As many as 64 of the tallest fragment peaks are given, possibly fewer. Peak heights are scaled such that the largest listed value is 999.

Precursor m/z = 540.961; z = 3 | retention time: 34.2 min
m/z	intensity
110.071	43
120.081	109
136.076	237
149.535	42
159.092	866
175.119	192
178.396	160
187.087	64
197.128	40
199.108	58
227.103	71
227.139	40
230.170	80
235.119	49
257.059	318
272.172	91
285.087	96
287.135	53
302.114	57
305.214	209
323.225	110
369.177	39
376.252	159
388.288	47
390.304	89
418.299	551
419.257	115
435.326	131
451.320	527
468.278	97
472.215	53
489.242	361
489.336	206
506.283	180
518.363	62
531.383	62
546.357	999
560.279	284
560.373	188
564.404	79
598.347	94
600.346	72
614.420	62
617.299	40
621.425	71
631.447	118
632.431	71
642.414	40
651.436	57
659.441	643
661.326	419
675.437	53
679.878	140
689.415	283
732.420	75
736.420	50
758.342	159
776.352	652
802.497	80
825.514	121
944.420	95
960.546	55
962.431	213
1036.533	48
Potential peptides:
* [+304.2071]-LQIWDTAGQER, probability 0.65
* [+304.2071]-LQLWDTAGQER, probability 0.30
These differ only by I and L, which have the same mass.
Annotated peaks for the leading candidate: 159.09 [imm W], 175.12 [y1], 287.14 [y2-NH3], 302.11 [internal WD], 305.21 [intact tag], 390.30 [a1], 418.30 [b1], 472.22 [y4-NH3], 489.24 [y4], 518.36 [a2], 546.36 [b2], 560.28 [y5], 631.45 [a3], 642.41 [b3-NH3], 659.44 [b3], 661.33 [y6], 758.34 [y7-H2O], 776.35 [y7], 944.42 [y8-H2O], 960.55 [b5], 962.43 [y8]

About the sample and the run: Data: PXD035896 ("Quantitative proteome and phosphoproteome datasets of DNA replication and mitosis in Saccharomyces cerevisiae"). Sample source (organism): Saccharomyces cerevisiae. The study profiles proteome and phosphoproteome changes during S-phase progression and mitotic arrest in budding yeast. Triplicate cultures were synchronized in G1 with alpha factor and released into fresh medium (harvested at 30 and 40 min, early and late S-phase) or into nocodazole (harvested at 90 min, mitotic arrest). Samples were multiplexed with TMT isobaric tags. The sample: strain: W303; material: cells; genotype: wild type; medium: YEPD (yeast extract, peptone, glucose); method: TMT isobaric labelling. Enzyme used for proteolysis: trypsin. Fragment ions were generated by HCD.